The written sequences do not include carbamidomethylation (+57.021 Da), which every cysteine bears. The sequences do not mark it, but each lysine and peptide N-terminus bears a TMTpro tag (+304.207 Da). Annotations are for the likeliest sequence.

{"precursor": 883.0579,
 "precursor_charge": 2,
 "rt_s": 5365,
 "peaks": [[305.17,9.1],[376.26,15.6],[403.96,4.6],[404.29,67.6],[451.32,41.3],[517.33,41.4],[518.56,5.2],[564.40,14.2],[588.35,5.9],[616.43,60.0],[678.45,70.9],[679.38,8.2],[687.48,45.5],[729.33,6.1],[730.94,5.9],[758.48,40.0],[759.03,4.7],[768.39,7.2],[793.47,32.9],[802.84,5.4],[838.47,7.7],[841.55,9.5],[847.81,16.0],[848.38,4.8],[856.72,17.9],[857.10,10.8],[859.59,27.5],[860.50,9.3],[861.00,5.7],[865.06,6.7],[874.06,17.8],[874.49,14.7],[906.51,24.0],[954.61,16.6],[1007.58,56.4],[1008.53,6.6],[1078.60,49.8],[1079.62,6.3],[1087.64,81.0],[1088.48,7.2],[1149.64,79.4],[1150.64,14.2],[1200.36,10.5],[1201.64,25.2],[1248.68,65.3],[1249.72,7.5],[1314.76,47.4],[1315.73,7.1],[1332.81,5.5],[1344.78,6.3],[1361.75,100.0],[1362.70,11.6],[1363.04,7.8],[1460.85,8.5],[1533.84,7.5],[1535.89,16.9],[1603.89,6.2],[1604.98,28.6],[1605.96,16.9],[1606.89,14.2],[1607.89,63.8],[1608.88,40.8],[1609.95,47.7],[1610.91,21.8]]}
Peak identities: y10 1361.75; b8 1087.64; y8 1149.64; y3 678.45; b1 404.29; y9 1248.68; b3 616.43; y6 1007.58; y7 1078.60; b10 1314.76; b4 687.48; b2 517.33; y1 451.32; b5 758.48; y4 793.47; b6 859.59; b9 1201.64; y5 906.51; prec-18^2+ 874.06; b7-18 954.61; a1 376.26; y8 isotope 1150.64; y2 564.40; y10 isotope 1362.70; b6-18 841.55; b6 isotope 860.50; y3 isotope 679.38; y9 isotope 1249.72; b8 isotope 1088.48; b10 isotope 1315.73; y6 isotope 1008.53; y7 isotope 1079.62; y10-17 1344.78; a3 588.35
Suggested sequence: VIVAATLDNLK - very high, 99%
Mass error: +0.4 ppm
Explained intensity: 72%
Bond coverage: 10 of 10
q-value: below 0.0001
Protein match: DNA-directed RNA polymerase subunit beta' (rpoC, A0ABY3WDV2)
Position in protein: 707-717
Organism: Streptomyces formicae

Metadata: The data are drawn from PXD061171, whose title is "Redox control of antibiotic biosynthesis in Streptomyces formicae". In terms of species, the sample is from Streptomyces formicae. Recorded for this sample: material: whole-cell biomass; medium: SFM agar; time: 5 days growth. The sample was digested using trypsin. MS2 spectra: CID, acquired on Orbitrap Eclipse. Fragment masses are of low resolution, good to about 0.5 m/z.